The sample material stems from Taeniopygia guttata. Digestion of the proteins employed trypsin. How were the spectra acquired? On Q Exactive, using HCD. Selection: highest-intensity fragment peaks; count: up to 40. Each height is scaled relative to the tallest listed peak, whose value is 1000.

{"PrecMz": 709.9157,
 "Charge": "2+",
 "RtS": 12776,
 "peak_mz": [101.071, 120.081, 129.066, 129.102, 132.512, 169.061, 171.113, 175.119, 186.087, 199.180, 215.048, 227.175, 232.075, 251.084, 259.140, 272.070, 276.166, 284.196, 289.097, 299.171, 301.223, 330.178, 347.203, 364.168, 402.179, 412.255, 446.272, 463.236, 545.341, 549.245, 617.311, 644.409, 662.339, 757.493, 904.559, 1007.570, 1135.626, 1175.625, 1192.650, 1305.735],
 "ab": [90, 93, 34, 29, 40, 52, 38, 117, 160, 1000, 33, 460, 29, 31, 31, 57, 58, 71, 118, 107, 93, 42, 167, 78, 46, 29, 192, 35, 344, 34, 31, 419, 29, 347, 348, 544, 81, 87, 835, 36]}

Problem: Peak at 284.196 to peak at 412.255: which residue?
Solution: gap=128.059; residue=glutamine (Q); residue mass=128.059

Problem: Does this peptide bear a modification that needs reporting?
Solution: No reportable modification.

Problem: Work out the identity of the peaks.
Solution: 199.18 [a2], 1192.65 [y11], 1007.57 [y9], 227.18 [b2], 644.41 [y6], 904.56 [y8], 757.49 [y7], 545.34 [y5], 446.27 [y4], 347.20 [y3], 186.09 [GQ internal], 289.10 [GQC internal], 175.12 [y1], 299.17 [LGQ internal], 120.08 [imm. F], 101.07 [imm. Q], 1175.63 [y11-17], 1135.63 [y10], 364.17 [CFL internal], 284.20 [b3], 276.17 [y2], 402.18 [LGQC internal], 330.18 [y3-17], 171.11 [LG internal], 1305.74 [y12], 463.24 [CFLV internal], 251.08 [CF internal], 259.14 [y2-17], 662.34 [b6], 232.08 [QC internal], 412.26 [b4]

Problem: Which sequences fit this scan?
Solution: LLGQCFLVVVATR (99%)

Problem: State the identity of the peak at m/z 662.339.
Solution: Ion: b6. m/z: 662.339. Corresponds to the first 6 residues (LLGQCF), charge 1+.

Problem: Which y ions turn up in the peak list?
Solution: y1, y2, y3, y4, y5, y6, y7, y8, y9, y10, y11 and y12.